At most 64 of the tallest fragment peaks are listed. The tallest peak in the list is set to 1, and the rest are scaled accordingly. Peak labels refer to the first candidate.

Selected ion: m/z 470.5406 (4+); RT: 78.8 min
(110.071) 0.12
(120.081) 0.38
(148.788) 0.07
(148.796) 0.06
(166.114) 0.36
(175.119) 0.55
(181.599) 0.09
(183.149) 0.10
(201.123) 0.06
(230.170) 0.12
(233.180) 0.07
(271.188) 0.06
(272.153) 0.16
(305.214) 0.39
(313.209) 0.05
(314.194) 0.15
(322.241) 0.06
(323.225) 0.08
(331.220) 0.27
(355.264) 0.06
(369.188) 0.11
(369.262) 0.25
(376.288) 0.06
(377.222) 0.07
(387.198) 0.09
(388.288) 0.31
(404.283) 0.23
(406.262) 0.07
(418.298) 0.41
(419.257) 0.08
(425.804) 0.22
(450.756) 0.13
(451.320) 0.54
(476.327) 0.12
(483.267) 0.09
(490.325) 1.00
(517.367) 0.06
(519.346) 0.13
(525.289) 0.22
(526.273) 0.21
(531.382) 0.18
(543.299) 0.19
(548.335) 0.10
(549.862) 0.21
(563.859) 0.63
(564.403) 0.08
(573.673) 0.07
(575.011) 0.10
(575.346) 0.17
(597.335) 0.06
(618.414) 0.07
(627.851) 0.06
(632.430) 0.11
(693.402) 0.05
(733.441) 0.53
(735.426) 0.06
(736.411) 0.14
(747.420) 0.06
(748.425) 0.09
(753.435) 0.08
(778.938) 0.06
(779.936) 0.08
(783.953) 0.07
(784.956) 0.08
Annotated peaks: 175.119 y1, 331.220 y2, 166.114 y2(2+), 543.299 y4, 272.153 y4(2+), 753.435 y6, 377.222 y6(2+), 450.756 y7(2+), 369.262 b1(2+), 425.804 b2(2+), 490.325 b3(2+), 563.859 b4(2+), 313.209 y2-18, 314.194 y2-17, 525.289 y4-18, 526.273 y4-17, 735.426 y6-18, 736.411 y6-17, 369.188 int(PDR), 120.081 F immonium, 305.214 tag ion
ID: (+304.21)-K(+304.21)IEFPLPDRR - confident
PTMs: a TMTpro tag on the N-terminus and a TMTpro tag on K1 | Molecular formula: C74[13C]14H145N19[15N]4O21 | Monoisotopic mass: 1878.1336 Da | Intensity explained: 51% | Bonds covered: 7 of 9 | Protein: 26S proteasome regulatory subunit 6B (Psmc4, P54775) | Residues: 330-339 | Taxon: Mus musculus | Measured neutral mass: 1878.133 Da

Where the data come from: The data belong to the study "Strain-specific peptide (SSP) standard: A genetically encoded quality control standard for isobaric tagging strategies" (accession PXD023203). Source species: Mus musculus. Sample conditions: material: liver; mixed channels: liver from 8 mouse strains (129S1/SvImJ, A/J, C57BL/6J, CAST/EiJ, NOD/ShiLtJ, NZO/HlLtJ, PWK/PhJ, WSB/EiJ). The proteins were cleaved with trypsin. Spectra were acquired by HCD fragmentation; the instrument was Orbitrap Eclipse.